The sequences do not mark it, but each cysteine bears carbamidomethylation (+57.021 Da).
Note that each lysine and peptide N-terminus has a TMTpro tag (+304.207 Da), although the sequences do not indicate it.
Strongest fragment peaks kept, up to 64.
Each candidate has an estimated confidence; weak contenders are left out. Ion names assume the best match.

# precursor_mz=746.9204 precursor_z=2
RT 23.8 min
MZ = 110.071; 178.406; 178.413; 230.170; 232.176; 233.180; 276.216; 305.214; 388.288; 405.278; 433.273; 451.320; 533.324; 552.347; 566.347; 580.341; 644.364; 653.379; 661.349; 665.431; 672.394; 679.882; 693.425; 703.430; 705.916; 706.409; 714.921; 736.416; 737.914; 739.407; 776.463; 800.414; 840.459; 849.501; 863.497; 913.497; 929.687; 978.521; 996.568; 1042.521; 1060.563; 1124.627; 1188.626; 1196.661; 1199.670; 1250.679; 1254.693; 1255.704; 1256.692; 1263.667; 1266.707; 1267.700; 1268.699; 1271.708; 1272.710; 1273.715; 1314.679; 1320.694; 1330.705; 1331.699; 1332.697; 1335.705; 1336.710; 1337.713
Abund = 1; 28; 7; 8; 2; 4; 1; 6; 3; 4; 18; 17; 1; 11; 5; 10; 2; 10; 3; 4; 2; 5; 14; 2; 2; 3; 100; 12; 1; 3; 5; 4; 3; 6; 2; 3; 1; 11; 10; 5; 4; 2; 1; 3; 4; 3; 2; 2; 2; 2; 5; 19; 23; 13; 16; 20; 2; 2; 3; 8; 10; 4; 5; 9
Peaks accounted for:
451.320  y1 +K
566.347  y2 +D
653.379  y3 +S
800.414  y4 +M[+15.9949]
913.497  y5 +L
1060.563  y6 +F
433.273  b1 +Q
580.341  b2 +F
693.425  b3 +L
840.459  b4 +M[+15.9949]
1042.521  b6 +SD
736.416  y4-CH4SO
849.501  y5-CH4SO
996.568  y6-CH4SO
776.463  b4-CH4SO
863.497  b5-CH4SO
978.521  b6-CH4SO
405.278  a1
552.347  a2
665.431  a3
714.921  p-CH4SO++
737.914  p-H2O++
305.214  whole tag
Sequence: QFLM[+15.9949]SDK
Match confidence: very high, 99%
Lower-ranked matches: n/a
Modified residues: oxidation on M4 | Mass error: +0.7 ppm | Share of listed intensity explained: 53% | Cleavages seen: 6 of 6 | From protein: Beta-arrestin-1 (ARRB1, P49407) | Taxon: Homo sapiens | Neutral mass: 1491.826 Da | Order not shown by the fragments: none

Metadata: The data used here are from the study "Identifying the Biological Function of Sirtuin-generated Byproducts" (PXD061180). The origin of the sample is Homo sapiens. Experimental condition: strain: HCT116; material: cell lysate; extract: soluble fraction after 48-58 °C heat gradient; multiplexed treatments: water control, O-acetyl-ADP-ribose, ADP-ribose, nicotinamide, NAD, AMP (1 mM each). Enzymatic digestion was performed using trypsin. Which instrument and fragmentation? Orbitrap Fusion Lumos and HCD.